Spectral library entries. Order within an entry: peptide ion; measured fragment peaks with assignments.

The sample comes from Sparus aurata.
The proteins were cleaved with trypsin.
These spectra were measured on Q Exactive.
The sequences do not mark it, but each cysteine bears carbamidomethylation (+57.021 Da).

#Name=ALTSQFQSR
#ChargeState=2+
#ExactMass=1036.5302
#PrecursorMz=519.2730
pic 72.081 / 25
pic 74.060 / 22 (T immonium)
pic 84.044 / 23 (Q-NH3 immonium)
pic 84.081 / 27
pic 86.096 / 100 (L/I immonium)
pic 88.039 / 12
pic 89.071 / 13
pic 91.057 / 14
pic 101.071 / 26 (Q immonium)
pic 102.055 / 10
pic 104.053 / 41
pic 110.071 / 42
pic 115.086 / 8
pic 120.080 / 17 (F immonium)
pic 129.101 / 34
pic 130.085 / 13
pic 136.075 / 15
pic 143.081 / 9
pic 145.060 / 7
pic 147.112 / 25
pic 149.044 / 7
pic 157.133 / 53 (a2)
pic 161.091 / 6
pic 167.054 / 40
pic 171.075 / 6
pic 173.055 / 28
pic 173.091 / 6
pic 173.127 / 9
pic 175.118 / 17 (y1)
pic 183.075 / 10
pic 185.127 / 24 (b2)
pic 187.143 / 7
pic 189.086 / 9
pic 199.070 / 6
pic 200.102 / 14
pic 201.122 / 6
pic 204.133 / 8
pic 216.096 / 12
pic 239.093 / 8
pic 244.091 / 10
pic 244.164 / 18
pic 249.096 / 6
pic 251.148 / 13
pic 267.107 / 7
pic 299.060 / 90
pic 331.195 / 6
pic 344.974 / 18
pic 348.185 / 10
pic 359.026 / 13
pic 390.207 / 7 (y3)
pic 404.729 / 7
pic 415.034 / 14
pic 418.226 / 8
pic 531.310 / 12
pic 537.274 / 20 (y4)
pic 552.274 / 7
pic 623.310 / 12
pic 665.333 / 12 (y5)
pic 694.372 / 12
pic 711.398 / 6
pic 752.363 / 19 (y6)
pic 795.419 / 9
pic 837.404 / 11
pic 853.410 / 26 (y7)
Assignment confidence: 99%

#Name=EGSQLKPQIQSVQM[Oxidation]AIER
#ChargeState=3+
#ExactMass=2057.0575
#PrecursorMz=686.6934
pic 147.112 / 45
pic 157.132 / 13
pic 169.060 / 19 (b2-H2O)
pic 173.128 / 15
pic 175.118 / 62 (y1)
pic 185.091 / 20
pic 185.164 / 16
pic 187.143 / 12
pic 198.086 / 20
pic 199.179 / 14
pic 200.138 / 14
pic 201.122 / 21
pic 203.065 / 12
pic 212.102 / 12
pic 213.158 / 22
pic 215.137 / 15
pic 216.097 / 28
pic 225.122 / 13
pic 226.117 / 39
pic 228.133 / 18
pic 242.148 / 13
pic 244.164 / 15
pic 249.122 / 28
pic 255.107 / 16 (int GSQ-H2O)
pic 260.196 / 14
pic 273.117 / 19 (int GSQ)
pic 277.117 / 17
pic 285.154 / 24
pic 304.160 / 18 (y2)
pic 339.202 / 12 (int PQI)
pic 366.139 / 16
pic 384.149 / 44 (b4-H2O)
pic 417.244 / 12 (y3)
pic 467.296 / 13 (int QLKP)
pic 488.280 / 32 (y4)
pic 497.234 / 21 (b5-H2O)
pic 530.773 / 14
pic 571.318 / 25 (y5-CH4SO)
pic 622.783 / 59
pic 635.313 / 21 (y5)
pic 654.782 / 100
pic 679.347 / 20
pic 694.374 / 17
pic 699.375 / 45 (y6-CH4SO)
pic 763.372 / 57 (y6)
pic 798.440 / 14 (y7-CH4SO)
pic 800.440 / 19
pic 846.424 / 22
pic 850.439 / 34 (b8-H2O)
pic 853.387 / 21
pic 858.429 / 15
pic 862.443 / 19 (y7)
pic 868.452 / 14 (b8)
pic 885.474 / 62 (y8-CH4SO)
pic 923.478 / 22
pic 949.473 / 57 (y8)
pic 966.480 / 12
pic 969.443 / 12
pic 974.491 / 22
pic 978.459 / 22
pic 1013.534 / 16 (y9-CH4SO)
pic 1024.533 / 17
pic 1060.540 / 22
pic 1077.531 / 19 (y9)
Assignment confidence: 99%

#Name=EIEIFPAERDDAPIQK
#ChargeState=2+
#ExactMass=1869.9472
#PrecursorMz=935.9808
pic 129.102 / 18 (y1-H2O)
pic 130.086 / 12 (y1-NH3)
pic 147.113 / 19 (y1)
pic 183.149 / 6 (int PI-CO)
pic 197.128 / 21
pic 211.107 / 5
pic 211.143 / 5 (int PI)
pic 215.139 / 47 (a2)
pic 225.123 / 25 (b2-H2O)
pic 228.134 / 26
pic 228.170 / 8
pic 239.149 / 5
pic 240.133 / 8
pic 243.133 / 36 (b2)
pic 257.160 / 20 (y2-H2O)
pic 258.144 / 34 (y2-NH3)
pic 275.171 / 31 (y2)
pic 339.201 / 7 (int PIQ)
pic 341.217 / 6
pic 354.165 / 27 (b3-H2O)
pic 372.176 / 81 (b3)
pic 390.200 / 7 (int EIF)
pic 439.252 / 5
pic 457.266 / 8 (a4)
pic 467.248 / 6 (b4-H2O)
pic 485.259 / 24 (b4)
pic 485.307 / 26 (y4)
pic 519.243 / 9
pic 556.344 / 29 (y5)
pic 620.318 / 14 (y11++)
pic 632.326 / 5 (b5)
pic 671.369 / 5 (y6)
pic 684.294 / 14 (int PAERDD)
pic 693.852 / 13 (y12++)
pic 750.394 / 8 (y13++)
pic 814.917 / 11 (y14++)
pic 831.359 / 7
pic 926.973 / 15 (p-H2O++)
pic 927.475 / 22 (p-H2O++ isotope)
pic 942.496 / 7 (y8)
pic 965.467 / 7
pic 1053.524 / 9 (y9-H2O)
pic 1093.526 / 13
pic 1111.539 / 8
pic 1142.580 / 8 (y10)
pic 1184.557 / 5
pic 1222.605 / 16 (y11-NH3)
pic 1239.631 / 100 (y11)
pic 1241.613 / 6
pic 1258.600 / 6
pic 1297.602 / 6 (b11-H2O)
pic 1298.604 / 6 (b11-H2O isotope)
pic 1315.614 / 43 (b11)
pic 1354.655 / 5
pic 1368.649 / 7 (b12-H2O)
pic 1369.670 / 11 (y12-NH3)
pic 1372.640 / 12
pic 1386.688 / 54 (y12)
pic 1499.790 / 8 (y13)
pic 1500.772 / 8
pic 1568.788 / 17 (a14)
pic 1596.788 / 27 (b14)
pic 1628.811 / 7 (y14)
pic 1725.844 / 9
Assignment confidence: 99%